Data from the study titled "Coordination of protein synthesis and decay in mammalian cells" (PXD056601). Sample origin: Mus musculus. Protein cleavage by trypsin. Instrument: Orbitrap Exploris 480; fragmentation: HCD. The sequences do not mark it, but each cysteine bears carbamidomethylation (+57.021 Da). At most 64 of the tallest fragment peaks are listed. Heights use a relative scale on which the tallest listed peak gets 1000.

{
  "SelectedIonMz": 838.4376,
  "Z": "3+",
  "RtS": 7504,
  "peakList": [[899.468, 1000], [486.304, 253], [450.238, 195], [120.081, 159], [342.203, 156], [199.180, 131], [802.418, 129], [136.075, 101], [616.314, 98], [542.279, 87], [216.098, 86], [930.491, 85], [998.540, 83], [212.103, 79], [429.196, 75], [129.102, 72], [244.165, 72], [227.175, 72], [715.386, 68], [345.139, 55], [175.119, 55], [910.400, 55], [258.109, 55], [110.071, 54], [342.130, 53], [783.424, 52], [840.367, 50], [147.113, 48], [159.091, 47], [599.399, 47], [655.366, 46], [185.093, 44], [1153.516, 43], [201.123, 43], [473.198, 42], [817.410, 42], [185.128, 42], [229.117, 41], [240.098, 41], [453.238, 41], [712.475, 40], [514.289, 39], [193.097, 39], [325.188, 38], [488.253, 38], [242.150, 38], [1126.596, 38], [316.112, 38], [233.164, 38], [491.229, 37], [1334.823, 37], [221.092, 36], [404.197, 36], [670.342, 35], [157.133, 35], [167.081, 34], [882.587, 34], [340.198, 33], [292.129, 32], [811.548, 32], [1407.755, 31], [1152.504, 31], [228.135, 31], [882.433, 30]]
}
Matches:
- IAEDLLQFISQEQVPSVQQNAR, almost certain
Elemental formula: C109H177N31O37
Calculated mass: 2512.2922 Da
Error: -0.5 ppm
Matched intensity: 68%
From protein: Putative uncharacterized protein TRPC5OS homolog (Trpc5os, Q3UHV4)
Protein positions: 23-44
Protein's organism: Mus musculus
Neutral mass: 2512.291 Da
Identified fragments:
  175.119 y1
  488.253 y4
  616.314 y5
  715.386 y6
  802.418 y7
  899.468 y8
  450.238 y8++
  998.540 y9
  1126.596 y10
  185.128 b2
  429.196 b4
  542.279 b5
  655.366 b6
  783.424 b7
  930.491 b8
  882.433 y8-NH3
  157.133 a2
  514.289 a5
  167.081 int PS-H2O
  185.093 int PS
  199.180 int LL-CO
  201.123 int IS
  216.098 int SQ
  227.175 int LL
  228.135 int QV
  229.117 int DL
  240.098 int QE-H2O
  242.150 int LQ
  258.109 int QE
  316.112 int AED
  325.188 int QVP
  342.203 int DLL
  345.139 int SQE
  473.198 int SQEQ
  120.081 immonium F